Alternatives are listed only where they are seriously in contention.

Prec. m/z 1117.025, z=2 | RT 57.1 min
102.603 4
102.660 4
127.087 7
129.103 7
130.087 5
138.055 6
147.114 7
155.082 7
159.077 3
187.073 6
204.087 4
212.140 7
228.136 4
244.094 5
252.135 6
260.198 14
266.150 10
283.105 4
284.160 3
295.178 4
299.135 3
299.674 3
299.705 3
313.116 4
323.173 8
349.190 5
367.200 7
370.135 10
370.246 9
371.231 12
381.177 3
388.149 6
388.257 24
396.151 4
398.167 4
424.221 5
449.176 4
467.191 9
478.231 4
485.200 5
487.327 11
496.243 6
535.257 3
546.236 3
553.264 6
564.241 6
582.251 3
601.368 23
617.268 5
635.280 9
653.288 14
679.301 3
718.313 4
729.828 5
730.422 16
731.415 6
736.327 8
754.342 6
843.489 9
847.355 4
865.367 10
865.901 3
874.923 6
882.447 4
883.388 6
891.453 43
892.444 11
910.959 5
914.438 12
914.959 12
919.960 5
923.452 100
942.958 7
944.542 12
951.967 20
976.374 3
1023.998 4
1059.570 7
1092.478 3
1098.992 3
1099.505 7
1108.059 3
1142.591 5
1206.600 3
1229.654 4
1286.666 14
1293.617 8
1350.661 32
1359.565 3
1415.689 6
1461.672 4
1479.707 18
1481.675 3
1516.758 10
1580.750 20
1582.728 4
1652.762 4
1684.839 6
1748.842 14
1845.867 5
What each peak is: 127.087 internal GP-CO | 129.103 y1-H2O | 130.087 y1-NH3 | 147.114 y1 | 155.082 internal GP | 159.077 a2 | 187.073 b2 | 228.136 internal VQ | 244.094 b3 | 252.135 internal GPP | 260.198 y2 | 266.150 internal PPA | 299.135 internal GSGP | 313.116 b4-H2O | 323.173 internal GPPA | 367.200 internal PPAT | 370.135 b5-H2O | 370.246 y3-H2O | 371.231 y3-NH3 | 388.149 b5 | 388.257 y3 | 467.191 b6-H2O | 485.200 b6 | 487.327 y4 | 496.243 internal PPATE | 553.264 internal PPATEG | 564.241 b7-H2O | 582.251 b7 | 601.368 y5 | 635.280 b8-H2O | 653.288 b8 | 730.422 y6 | 736.327 b9-H2O | 754.342 b9 | 843.489 y7 | 865.367 b10-H2O | 874.923 y16++ | 883.388 b10 | 891.453 y17-CH4SO++ | 914.438 y17-H2O++ | 919.960 y18-CH4SO++ | 923.452 y17++ | 942.958 y18-H2O++ | 944.542 y8 | 951.967 y18++ | 1023.998 y20++ | 1059.570 y9 | 1206.600 y10 | 1286.666 y12-CH4SO | 1293.617 y11 | 1350.661 y12 | 1461.672 y13-H2O | 1479.707 y13 | 1516.758 y14-CH4SO | 1580.750 y14 | 1684.839 y16-CH4SO | 1748.842 y16 | 1845.867 y17
First choice: DAGSGPPATEGSM(ox)DTLENVQLK, probability 99%
Calculated mass: 2232.0216 Da | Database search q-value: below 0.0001 | Protein's organism: Homo sapiens | Precursor neutral mass: 2232.035 Da | Residues the ladder does not order: D1-A2

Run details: The sample under study is from Homo sapiens. The sample: strain: U-2 OS; material: cells. Digestion of the proteins employed trypsin. Spectra were acquired by HCD fragmentation; the instrument was Q Exactive HF.